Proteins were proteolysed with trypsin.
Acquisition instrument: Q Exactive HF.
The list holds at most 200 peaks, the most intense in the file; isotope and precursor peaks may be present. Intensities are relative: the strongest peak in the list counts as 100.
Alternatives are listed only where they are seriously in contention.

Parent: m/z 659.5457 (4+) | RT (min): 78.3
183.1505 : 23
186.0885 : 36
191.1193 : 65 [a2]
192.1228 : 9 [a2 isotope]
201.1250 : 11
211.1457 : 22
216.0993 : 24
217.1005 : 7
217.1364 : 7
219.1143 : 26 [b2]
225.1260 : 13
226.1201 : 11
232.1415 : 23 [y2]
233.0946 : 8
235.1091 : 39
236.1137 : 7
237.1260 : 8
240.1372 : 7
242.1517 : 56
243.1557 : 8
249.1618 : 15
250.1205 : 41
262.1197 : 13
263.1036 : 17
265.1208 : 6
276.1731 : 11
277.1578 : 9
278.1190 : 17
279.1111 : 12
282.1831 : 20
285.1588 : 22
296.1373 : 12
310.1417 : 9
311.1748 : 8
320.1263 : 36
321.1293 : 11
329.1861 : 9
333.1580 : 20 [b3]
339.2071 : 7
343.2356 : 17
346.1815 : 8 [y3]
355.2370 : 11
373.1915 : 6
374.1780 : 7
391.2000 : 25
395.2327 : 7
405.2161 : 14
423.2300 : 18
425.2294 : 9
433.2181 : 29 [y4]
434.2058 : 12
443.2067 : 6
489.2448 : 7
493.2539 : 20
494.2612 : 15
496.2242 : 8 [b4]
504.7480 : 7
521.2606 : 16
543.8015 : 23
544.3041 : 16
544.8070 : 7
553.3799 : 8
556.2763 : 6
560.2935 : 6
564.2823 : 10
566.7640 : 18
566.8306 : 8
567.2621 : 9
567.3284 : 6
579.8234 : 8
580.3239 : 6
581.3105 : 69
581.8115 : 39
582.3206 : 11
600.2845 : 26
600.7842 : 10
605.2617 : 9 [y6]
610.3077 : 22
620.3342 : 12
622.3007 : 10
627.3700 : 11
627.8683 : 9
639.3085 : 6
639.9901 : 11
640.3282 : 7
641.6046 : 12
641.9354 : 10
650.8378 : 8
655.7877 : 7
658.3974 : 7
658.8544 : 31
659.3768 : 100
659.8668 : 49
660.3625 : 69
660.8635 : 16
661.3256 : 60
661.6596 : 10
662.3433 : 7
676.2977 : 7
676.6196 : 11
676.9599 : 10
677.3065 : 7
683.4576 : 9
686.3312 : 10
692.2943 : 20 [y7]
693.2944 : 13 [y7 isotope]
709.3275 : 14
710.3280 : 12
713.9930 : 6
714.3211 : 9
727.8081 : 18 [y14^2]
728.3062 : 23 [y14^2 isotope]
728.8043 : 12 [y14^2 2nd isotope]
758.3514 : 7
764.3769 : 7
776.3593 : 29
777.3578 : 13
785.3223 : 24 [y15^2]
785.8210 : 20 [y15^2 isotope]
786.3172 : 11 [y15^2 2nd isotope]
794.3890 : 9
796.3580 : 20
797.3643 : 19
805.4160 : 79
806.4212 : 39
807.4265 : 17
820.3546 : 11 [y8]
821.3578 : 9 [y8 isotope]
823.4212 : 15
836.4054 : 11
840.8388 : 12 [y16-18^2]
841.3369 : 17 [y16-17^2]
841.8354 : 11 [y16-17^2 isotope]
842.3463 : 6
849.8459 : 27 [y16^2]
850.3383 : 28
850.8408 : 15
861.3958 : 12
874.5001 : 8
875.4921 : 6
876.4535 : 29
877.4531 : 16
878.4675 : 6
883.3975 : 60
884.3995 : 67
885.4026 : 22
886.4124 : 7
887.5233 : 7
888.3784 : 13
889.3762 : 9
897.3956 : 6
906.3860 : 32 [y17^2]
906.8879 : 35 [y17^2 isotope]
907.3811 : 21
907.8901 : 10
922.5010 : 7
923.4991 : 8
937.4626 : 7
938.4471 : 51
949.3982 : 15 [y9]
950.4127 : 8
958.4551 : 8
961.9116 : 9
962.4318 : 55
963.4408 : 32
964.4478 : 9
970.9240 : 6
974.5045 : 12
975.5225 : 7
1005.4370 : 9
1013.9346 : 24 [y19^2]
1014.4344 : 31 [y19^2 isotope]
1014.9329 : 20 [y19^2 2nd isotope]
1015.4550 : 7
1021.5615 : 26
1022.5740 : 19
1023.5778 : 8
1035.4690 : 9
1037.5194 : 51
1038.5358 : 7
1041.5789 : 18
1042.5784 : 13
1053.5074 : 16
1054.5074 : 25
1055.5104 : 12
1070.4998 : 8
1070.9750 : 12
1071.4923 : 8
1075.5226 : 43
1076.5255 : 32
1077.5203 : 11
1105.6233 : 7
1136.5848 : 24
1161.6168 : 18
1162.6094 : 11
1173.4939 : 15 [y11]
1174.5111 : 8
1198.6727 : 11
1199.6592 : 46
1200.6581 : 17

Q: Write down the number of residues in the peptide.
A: Length: 24 residues.

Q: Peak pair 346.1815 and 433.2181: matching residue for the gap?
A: The two peaks differ by 87.0366; this matches serine (S), residue mass 87.0320.

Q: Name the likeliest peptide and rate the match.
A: AFNYLSQLEDGSHSHEQSGDSNGR (confidence 99%)

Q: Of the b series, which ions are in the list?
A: b2, b3 and b4.

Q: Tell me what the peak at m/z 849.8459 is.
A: m/z 849.8459, ion y16^2, the last 16 residues (EDGSHSHEQSGDSNGR), charge 2+.